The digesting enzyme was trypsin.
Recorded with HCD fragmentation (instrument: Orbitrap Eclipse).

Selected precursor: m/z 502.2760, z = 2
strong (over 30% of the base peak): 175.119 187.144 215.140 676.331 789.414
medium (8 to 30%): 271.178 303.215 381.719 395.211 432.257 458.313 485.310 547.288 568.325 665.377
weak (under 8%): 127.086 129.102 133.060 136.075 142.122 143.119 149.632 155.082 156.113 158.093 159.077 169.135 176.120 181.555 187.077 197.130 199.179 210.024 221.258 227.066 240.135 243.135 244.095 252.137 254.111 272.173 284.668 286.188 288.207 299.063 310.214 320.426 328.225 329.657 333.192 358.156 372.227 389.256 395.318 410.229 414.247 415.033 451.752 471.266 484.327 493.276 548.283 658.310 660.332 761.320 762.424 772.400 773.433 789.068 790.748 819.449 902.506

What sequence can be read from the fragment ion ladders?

The uncharged mass of the precursor at m/z 502.2760 (2+) is 1002.537 Da.

Stepping through the y ions from the C-terminus, beginning from water plus a proton (19.018):
y1 175.119: +156.101 = R
y2 303.215: +128.096 = K
y3 432.257: +129.042 = E
y4 547.288: +115.031 = D
y5 676.331: +129.043 = E
y6 789.414: +113.083 = L/I
y7 902.506: +113.092 = L/I
From the last y ion up to MH+: 101.04 = T

Series: b; read from: N-terminus; start: a proton (1.007):
b2 215.140: +214.133 = a mass that would fit L/I + T
b3 328.225: +113.085 = L/I

Answer: the peptide is TILEDEKR, with calculated mass 1002.535 Da. Caveat: nothing in these steps tells L from I.

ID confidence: 99%
Peak annotations: 175.119: y1 +R, 303.215: y2 +K, 432.257: y3 +E, 547.288: y4 +D, 676.331: y5 +E, 789.414: y6 +L, 395.211: y6++, 902.506: y7 +I, 451.752: y7++, 215.140: b2 +TI, 328.225: b3 +L, 158.093: y1-NH3, 286.188: y2-NH3, 414.247: y3-H2O, 658.310: y5-H2O, 329.657: y5-H2O++, 197.130: b2-H2O, 310.214: b3-H2O, 187.144: a2, 493.276: precursor-H2O++, 243.135: internal LE, 176.120: y1 13C